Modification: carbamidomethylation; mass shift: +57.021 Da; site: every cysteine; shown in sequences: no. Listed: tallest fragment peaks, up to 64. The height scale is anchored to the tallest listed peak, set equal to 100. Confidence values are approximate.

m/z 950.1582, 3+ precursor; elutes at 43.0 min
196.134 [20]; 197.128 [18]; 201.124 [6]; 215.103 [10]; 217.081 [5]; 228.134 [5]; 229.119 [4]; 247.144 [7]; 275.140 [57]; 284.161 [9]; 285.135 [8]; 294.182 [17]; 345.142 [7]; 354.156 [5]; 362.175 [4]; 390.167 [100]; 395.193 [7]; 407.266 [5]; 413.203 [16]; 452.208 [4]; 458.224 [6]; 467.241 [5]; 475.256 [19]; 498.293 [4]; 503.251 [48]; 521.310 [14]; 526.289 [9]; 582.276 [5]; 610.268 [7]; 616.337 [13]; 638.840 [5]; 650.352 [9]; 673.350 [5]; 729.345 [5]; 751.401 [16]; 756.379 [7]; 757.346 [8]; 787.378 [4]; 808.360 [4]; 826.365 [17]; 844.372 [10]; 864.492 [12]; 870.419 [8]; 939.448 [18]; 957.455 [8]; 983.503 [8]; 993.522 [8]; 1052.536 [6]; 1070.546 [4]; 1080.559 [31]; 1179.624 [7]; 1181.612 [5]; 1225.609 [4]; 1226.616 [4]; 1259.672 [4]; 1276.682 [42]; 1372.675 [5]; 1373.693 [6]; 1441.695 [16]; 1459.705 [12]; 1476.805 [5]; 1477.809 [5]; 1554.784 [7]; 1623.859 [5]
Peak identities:
int PV: 197.128
int SI: 201.124
int VD: 215.103
int SE: 217.081
int NL: 228.134
int DL: 229.119
a2: 247.144
b2: 275.140
int PVS: 284.161
int HF: 285.135
y2: 294.182
int TEN: 345.142
a3: 362.175
b3: 390.167
y3: 407.266
int PVSE: 413.203
int WQH: 452.208
int LTEN: 458.224
a4: 475.256
b4: 503.251
y4: 521.310
int PVSEL: 526.289
b5: 616.337
y11²⁺: 638.840
y5: 650.352
b6: 673.350
y6: 751.401
y7: 864.492
y8: 993.522
b9-H2O: 1070.546
y9: 1080.559
y10: 1179.624
b10: 1225.609
b10 M+1: 1226.616
y11: 1276.682
b11: 1372.675
b12-H2O: 1441.695
b12: 1459.705
y13: 1476.805
y13 M+1: 1477.809
b13-H2O: 1554.784
y14: 1623.859
Suggested sequence: [Formyl]-FVDLIGTWQHFSIPVSELTENLFK
Posterior probability: 85%
PTMs: formylation on the N-terminus | Formula: C135H198N30O38 | Monoisotopic mass: 2847.4483 Da | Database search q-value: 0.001 | Protein match: Glutamine synthetase (glnA, A0A0K2G9R8)

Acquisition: organism=Nitrospira moscoviensis. Experimental condition: strain: M-1; genome: NZ_CP011801.1; material: cells; medium: NOB mineral salts medium with nitrite; setting: membrane bioreactor, steady state; extract: membrane protein fraction (DDM solubilised). Cleavage enzyme: trypsin. Instrument of acquisition: Q Exactive.